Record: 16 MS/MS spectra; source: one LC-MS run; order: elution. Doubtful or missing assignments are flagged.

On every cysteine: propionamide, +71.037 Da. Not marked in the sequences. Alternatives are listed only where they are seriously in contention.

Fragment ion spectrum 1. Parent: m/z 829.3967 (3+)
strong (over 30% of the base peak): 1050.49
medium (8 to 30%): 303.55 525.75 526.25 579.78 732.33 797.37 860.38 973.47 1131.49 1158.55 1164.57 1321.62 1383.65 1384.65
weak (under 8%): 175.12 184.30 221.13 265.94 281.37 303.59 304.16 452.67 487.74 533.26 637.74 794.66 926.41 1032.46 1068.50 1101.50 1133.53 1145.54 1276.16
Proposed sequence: RADSSSQQLQGYIPSNYVAEDR isolated at M+2
Est. probability: 0.90
Annotated peaks: 175.12 (y1), 525.75 (y9^2), 579.78 (b11^2), 732.33 (b7), 860.38 (b8), 973.47 (b9), 1050.49 (y9), 1158.55 (b11), 1321.62 (b12), 1383.65 (y12), 1384.65 (y12+i)

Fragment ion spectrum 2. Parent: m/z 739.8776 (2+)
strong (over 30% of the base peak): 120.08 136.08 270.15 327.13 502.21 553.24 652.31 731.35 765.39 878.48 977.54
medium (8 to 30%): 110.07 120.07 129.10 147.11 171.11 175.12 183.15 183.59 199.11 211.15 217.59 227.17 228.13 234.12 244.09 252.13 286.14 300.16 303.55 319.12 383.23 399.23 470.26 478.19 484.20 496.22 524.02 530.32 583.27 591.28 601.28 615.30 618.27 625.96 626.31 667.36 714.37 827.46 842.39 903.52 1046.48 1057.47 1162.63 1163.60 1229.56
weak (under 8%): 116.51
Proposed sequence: SDIGEVILVGGM(+31.99)TR
Est. probability: 0.85
Annotated peaks: 171.11 (internal-IG), 175.12 (y1), 227.17 (internal-IL), 286.14 (internal-DIG), 300.16 (internal-IGE), 484.20 (b5-H2O), 496.22 (y4), 502.21 (b5), 553.24 (y5), 583.27 (b6-H2O), 601.28 (b6), 652.31 (y6), 714.37 (b7), 731.35 (p-NH3^2), 765.39 (y7), 827.46 (b8), 878.48 (y8), 977.54 (y9), 1163.60 (y11)

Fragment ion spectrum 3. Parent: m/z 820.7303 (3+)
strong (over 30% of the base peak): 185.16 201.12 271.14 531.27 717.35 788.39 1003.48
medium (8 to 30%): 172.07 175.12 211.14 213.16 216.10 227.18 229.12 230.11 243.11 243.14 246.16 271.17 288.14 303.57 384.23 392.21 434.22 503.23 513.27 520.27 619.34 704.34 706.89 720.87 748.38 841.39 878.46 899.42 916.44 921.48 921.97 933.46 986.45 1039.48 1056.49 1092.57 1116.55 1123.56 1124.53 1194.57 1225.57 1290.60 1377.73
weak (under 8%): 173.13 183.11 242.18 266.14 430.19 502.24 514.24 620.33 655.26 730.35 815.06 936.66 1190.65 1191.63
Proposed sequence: GNVLEGGDVSGALCLSQAWPGMAR isolated at M+1
Est. probability: 0.99
Annotated peaks: 172.07 (b2), 173.13 (internal-LS-CO), 175.12 (y1), 183.11 (internal-LS-H2O), 185.16 (internal-VL-CO), 201.12 (internal-LS), 213.16 (internal-VL), 216.10 (internal-SQ), 246.16 (y2), 266.14 (y5^2), 271.14 (b3), 288.14 (internal-LC), 384.23 (b4), 434.22 (y4), 502.24 (y9^2), 513.27 (b5), 514.24 (y5-NH3), 531.27 (y5), 717.35 (y6), 730.35 (y21^3), 788.39 (y7), 841.39 (b9), 899.42 (y8-NH3), 916.44 (y8), 986.45 (y9-NH3), 1003.48 (y9), 1039.48 (b12-NH3), 1056.49 (b12), 1116.55 (y10), 1290.60 (y11)

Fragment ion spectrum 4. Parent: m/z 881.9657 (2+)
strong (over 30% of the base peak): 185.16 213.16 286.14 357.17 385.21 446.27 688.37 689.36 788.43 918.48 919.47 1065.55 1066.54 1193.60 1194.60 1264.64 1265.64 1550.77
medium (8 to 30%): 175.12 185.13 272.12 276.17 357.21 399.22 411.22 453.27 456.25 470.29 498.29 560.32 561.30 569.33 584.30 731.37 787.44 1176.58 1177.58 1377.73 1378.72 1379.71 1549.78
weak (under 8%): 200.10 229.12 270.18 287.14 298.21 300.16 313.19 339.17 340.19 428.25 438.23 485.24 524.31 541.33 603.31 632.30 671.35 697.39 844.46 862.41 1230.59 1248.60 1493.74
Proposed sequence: IVGDLAQFMVQN(+0.98)GLTR
Est. probability: 0.98
Annotated peaks: 175.12 (y1), 185.13 (internal-LA), 185.16 (a2), 200.10 (internal-AQ), 213.16 (b2), 229.12 (internal-DL), 270.18 (b3), 272.12 (internal-VGD), 276.17 (y2), 286.14 (internal-GDL), 300.16 (internal-DLA), 313.19 (internal-LAQ), 357.21 (a4), 385.21 (b4), 446.27 (y4), 470.29 (a5), 498.29 (b5), 561.30 (y5), 569.33 (b6), 671.35 (y6-H2O), 689.36 (y6), 697.39 (b7), 788.43 (y7), 844.46 (b8), 919.47 (y8), 1066.54 (y9), 1176.58 (y10-H2O), 1177.58 (y10-NH3), 1194.60 (y10), 1248.60 (y11-NH3), 1265.64 (y11), 1378.72 (y12), 1493.74 (y13), 1550.77 (y14)

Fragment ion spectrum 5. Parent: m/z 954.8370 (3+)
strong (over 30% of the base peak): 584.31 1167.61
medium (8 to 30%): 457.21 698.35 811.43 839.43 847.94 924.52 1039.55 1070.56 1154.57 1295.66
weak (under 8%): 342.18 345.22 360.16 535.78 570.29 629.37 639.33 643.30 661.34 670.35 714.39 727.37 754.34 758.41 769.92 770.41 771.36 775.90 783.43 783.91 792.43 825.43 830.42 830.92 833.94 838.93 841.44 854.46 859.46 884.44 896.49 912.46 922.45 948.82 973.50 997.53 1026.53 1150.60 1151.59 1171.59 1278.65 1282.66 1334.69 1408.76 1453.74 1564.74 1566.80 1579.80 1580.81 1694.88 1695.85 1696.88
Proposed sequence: no confident match

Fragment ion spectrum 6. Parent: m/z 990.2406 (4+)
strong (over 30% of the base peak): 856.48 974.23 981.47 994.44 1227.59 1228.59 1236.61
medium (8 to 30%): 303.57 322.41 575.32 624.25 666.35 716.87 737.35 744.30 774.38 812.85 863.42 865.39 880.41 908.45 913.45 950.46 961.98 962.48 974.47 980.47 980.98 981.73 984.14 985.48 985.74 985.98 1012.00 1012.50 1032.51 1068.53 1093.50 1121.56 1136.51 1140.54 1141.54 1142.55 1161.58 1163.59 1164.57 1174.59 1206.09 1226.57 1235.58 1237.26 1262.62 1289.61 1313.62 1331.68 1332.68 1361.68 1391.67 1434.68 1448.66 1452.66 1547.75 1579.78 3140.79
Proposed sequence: LHDEEIQELQAQIQEQ(+0.98)HVQIDM(+15.99)DVSKPDLTAALR
Est. probability: 0.30
Alternatives: LHDEEIQELQAQIQ(+0.98)EQHVQIDM(+15.99)DVSKPDLTAALR, 0.30; LHDEEIQELQAQIQEQHVQ(+0.98)IDM(+15.99)DVSKPDLTAALR, 0.20
Too few site-determining ions to place the modification firmly.
Annotated peaks (first sequence): 624.25 (b5), 716.87 (y13^2), 737.35 (b6), 774.38 (b13^2), 856.48 (y8), 865.39 (b7), 908.45 (y24^3), 974.23 (p-CH4SO^4), 985.74 (p-H2O^4), 985.98 (p-NH3^4), 994.44 (b8), 1068.53 (y19-H2O^2), 1140.54 (b19-H2O^2), 1206.09 (b20^2), 1235.58 (b10), 1236.61 (y32^3), 1262.62 (y22^2), 1289.61 (b11-NH3), 1434.68 (b12), 1547.75 (b13)

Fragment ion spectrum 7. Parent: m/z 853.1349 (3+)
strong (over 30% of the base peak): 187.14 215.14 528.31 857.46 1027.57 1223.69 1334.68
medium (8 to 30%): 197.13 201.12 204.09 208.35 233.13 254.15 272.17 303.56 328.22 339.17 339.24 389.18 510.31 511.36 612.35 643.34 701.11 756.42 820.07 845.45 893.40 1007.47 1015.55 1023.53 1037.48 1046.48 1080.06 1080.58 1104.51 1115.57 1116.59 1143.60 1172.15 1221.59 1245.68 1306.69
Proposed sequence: TLIANDGTSLGVGLPVGITIDPINGK, carrying a sodium ion in place of a proton (+21.982 Da) at an undetermined site
Est. probability: 0.40
Annotated peaks: 187.14 (a2), 197.13 (b2-H2O), 201.12 (internal-SL), 215.14 (b2), 254.15 (internal-PVG), 328.22 (b3), 528.31 (y5), 612.35 (y12^2), 643.34 (y6), 756.42 (y7), 857.46 (y8), 1027.57 (y10), 1080.06 (y22^2), 1115.57 (y23^2), 1172.15 (y24^2), 1221.59 (b13), 1223.69 (y12), 1306.69 (a14), 1334.68 (b14)

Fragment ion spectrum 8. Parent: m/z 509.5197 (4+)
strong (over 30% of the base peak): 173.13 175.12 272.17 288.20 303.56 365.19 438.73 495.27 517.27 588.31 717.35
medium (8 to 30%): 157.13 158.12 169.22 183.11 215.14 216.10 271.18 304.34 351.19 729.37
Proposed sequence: HQHVGAVFLLSQEAGGDLR isolated at M+1
Est. probability: 0.90
Annotated peaks: 175.12 (y1), 216.10 (internal-SQ), 271.18 (y2-NH3), 288.20 (y2), 365.19 (b7^2), 438.73 (b8^2), 495.27 (b9^2), 517.27 (y5), 588.31 (y6), 717.35 (y7), 729.37 (b7)

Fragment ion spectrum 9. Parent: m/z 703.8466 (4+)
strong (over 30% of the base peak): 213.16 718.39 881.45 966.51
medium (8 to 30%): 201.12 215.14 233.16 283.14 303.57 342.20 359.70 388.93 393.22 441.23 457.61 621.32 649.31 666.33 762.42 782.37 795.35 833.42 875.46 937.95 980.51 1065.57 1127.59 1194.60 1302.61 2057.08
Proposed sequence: YFAGNLASGGAAGATSLCFVYPLDFAR isolated at M+2
Est. probability: 0.60
Annotated peaks: 201.12 (internal-SL), 283.14 (a2), 359.70 (y6^2), 393.22 (y3), 441.23 (y7^2), 649.31 (b6-NH3), 666.33 (b6), 718.39 (y6), 881.45 (y7), 980.51 (y8), 1127.59 (y9)

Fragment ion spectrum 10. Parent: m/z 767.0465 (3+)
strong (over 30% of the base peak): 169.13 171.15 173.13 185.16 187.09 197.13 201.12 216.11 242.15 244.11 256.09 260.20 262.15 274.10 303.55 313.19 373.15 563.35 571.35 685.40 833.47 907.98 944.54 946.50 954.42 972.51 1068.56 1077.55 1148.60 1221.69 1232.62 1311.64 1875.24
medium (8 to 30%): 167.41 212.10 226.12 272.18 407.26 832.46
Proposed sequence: GWEVTVSDLYAMNFNPVISR isolated at M+1
Est. probability: 0.99
Annotated peaks: 216.11 (a2), 244.11 (b2), 262.15 (y2), 373.15 (b3), 571.35 (y5), 685.40 (y6), 832.46 (y7), 946.50 (y8), 1077.55 (y9), 1148.60 (y10), 1311.64 (y11)

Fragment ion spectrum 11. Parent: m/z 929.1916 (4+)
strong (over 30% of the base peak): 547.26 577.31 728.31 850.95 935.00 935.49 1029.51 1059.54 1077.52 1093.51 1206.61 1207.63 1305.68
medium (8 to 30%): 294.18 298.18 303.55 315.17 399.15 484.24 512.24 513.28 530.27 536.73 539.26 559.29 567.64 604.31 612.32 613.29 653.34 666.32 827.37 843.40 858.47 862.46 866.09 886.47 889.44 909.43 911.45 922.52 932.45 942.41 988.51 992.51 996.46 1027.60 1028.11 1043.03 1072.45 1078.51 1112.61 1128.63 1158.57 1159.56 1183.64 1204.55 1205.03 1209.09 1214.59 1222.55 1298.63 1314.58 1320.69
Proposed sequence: KIGYNPDTVAFVPISGWN(+0.98)GDDMLEPSANM(+15.99)PWFK
Est. probability: 0.75
Alternatives: KIGYNPDTVAFVPISGWNGDDMLEPSANM(+15.99)PWFK isolated at M+1, 0.15
The 1 Da shift has two readings: isotope or deamidation.
Annotated peaks (first sequence): 294.18 (y2), 298.18 (internal-PIS), 484.24 (internal-PDTVA), 530.27 (b10^2), 547.26 (y9^2), 559.29 (b5-NH3), 577.31 (y4), 653.34 (b12^2), 889.44 (b8), 909.43 (y7), 988.51 (b9), 996.46 (y8), 1029.51 (y9-CH4SO), 1059.54 (b10), 1093.51 (y9), 1204.55 (y10-H2O), 1205.03 (y21^2), 1206.61 (b11), 1222.55 (y10), 1305.68 (b12)

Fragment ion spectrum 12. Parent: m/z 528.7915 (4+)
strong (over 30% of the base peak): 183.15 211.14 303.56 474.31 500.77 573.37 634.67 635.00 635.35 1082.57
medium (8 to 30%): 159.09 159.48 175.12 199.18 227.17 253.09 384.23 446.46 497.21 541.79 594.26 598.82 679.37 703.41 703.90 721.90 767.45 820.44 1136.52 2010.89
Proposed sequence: LPPFDHPLIWEGHVSLVR
Est. probability: 0.90
Annotated peaks: 159.09 (imm(W)), 175.12 (y1), 183.15 (a2), 199.18 (internal-LI-CO), 211.14 (b2), 227.17 (internal-LI), 253.09 (internal-DH), 384.23 (y7^2), 474.31 (y4), 497.21 (internal-PFDH), 541.79 (y9^2), 573.37 (y5), 594.26 (internal-PPFDH), 634.67 (y16^3), 703.41 (y12^2), 767.45 (y7), 820.44 (y14-H2O^2), 1082.57 (y9)

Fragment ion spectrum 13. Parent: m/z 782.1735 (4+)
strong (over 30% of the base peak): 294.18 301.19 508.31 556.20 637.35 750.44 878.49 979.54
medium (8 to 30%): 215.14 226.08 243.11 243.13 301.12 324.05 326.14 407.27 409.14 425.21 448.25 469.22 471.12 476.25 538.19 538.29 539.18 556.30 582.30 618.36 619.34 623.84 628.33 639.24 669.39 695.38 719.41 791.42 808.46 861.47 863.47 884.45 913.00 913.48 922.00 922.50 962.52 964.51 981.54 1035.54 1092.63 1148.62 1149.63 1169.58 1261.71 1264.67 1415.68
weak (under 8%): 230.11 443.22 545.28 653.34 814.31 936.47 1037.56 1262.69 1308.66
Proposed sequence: NQTVLLEDGQALPFSHLILATGSTGLFPGK isolated at M+1
Est. probability: 0.99
Annotated peaks: 226.08 (b2-NH3), 230.11 (internal-ATG), 243.11 (b2), 301.12 (internal-DGQ), 301.19 (y3), 326.14 (b3-H2O), 425.21 (b4-H2O), 443.22 (b4), 448.25 (y4), 469.22 (internal-PFSH), 538.29 (b5-H2O), 582.30 (internal-PFSHL), 618.36 (y6), 669.39 (b6), 695.38 (internal-PFSHLI), 719.41 (y7), 863.47 (y9), 913.00 (y18-H2O^2), 922.00 (y18^2), 922.50 (y18^2+i), 964.51 (y10), 1035.54 (y11), 1148.62 (y12), 1149.63 (y12+i), 1169.58 (b11), 1261.71 (y13)

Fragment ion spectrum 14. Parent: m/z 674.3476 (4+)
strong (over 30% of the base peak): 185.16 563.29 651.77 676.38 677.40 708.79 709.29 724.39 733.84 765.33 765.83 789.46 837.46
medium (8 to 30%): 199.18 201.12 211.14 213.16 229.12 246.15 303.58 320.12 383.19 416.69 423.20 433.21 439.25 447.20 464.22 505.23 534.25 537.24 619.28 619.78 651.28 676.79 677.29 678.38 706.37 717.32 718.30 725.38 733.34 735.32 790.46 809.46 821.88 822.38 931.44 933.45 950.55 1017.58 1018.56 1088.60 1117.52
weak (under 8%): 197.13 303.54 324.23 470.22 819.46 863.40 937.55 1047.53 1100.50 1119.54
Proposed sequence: LVPLLDIGDIIIDGGNSEYRDTM(+15.99)R isolated at M+3
Est. probability: 0.90
Annotated peaks: 185.16 (a2), 213.16 (b2), 423.20 (y3), 505.23 (y8-CH4SO^2), 537.24 (y8^2), 619.28 (y11-CH4SO^2), 619.78 (y11-CH4SO^2+i), 651.28 (y11^2), 676.79 (y12-CH4SO^2), 708.79 (y12^2), 709.29 (y12^2+i), 733.34 (y13-CH4SO^2), 733.84 (y13-CH4SO^2+i), 765.33 (y13^2), 765.83 (y13^2+i), 821.88 (y14^2), 822.38 (y14^2+i)

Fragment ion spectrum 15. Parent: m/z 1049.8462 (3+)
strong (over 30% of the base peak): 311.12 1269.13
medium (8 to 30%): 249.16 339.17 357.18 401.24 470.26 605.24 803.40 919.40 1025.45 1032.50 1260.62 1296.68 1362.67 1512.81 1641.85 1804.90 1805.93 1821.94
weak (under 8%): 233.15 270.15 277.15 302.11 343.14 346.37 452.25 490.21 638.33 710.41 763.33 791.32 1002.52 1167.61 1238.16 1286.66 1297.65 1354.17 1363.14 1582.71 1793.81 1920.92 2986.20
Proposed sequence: EINLWFKPEELIEYKPCAFDWIYE isolated at M+1
Est. probability: 0.90
Annotated peaks: 249.16 (internal-IY-CO), 277.15 (internal-IY), 302.11 (internal-DW), 311.12 (y2), 339.17 (b3-H2O), 343.14 (internal-PCA), 357.18 (b3), 452.25 (b4-H2O), 470.26 (b4), 490.21 (internal-PCAF), 605.24 (internal-PCAFD), 638.33 (b5-H2O), 791.32 (internal-PCAFDW), 803.40 (b6), 1260.62 (b20-NH3^2), 1269.13 (b20^2), 1286.66 (b10), 1512.81 (b12), 1641.85 (b13), 1804.90 (b14)

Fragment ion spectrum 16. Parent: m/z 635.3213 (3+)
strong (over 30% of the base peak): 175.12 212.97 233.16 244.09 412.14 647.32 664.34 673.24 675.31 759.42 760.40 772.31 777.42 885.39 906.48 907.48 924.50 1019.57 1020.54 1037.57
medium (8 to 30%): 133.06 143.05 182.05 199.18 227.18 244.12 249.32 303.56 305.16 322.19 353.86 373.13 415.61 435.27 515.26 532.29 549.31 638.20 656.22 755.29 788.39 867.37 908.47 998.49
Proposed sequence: unidentified

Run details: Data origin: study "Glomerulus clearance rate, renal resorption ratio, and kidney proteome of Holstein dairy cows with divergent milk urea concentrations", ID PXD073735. Derived from Bos taurus. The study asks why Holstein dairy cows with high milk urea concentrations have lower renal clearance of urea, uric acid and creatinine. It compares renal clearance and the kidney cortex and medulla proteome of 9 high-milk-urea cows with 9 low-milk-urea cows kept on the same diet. Recorded for this sample: strain: German Holstein; material: kidney cortex and medulla; medium: total mixed ration, 15% crude protein. The proteins underwent trypsin digestion. Mass spectrometer used: Q Exactive HF.